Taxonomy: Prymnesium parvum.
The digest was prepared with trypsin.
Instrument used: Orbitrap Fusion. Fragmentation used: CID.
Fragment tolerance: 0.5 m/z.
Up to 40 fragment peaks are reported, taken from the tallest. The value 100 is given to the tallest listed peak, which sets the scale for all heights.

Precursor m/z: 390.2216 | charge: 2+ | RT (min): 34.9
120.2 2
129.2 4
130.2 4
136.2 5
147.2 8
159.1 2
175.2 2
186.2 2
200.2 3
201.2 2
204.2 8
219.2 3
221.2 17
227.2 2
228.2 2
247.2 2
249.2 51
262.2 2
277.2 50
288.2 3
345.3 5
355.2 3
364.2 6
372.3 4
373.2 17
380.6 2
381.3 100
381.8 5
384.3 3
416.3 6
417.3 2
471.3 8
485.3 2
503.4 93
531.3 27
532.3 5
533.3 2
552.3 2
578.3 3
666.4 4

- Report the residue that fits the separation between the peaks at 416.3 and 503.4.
  gap=87.1; residue=serine (S); residue mass=87.0

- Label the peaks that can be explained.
  y1 at 175.2; y2 at 288.2; y4 at 416.3; y5 at 503.4; y6 at 666.4; b2 at 277.2; b3 at 364.2; y5-H2O at 485.3; a2 at 249.2; precursor-H2O++ at 381.3; Y immonium at 136.2; y4 isotope at 417.3

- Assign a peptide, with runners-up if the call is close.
  LYSGALR (95%)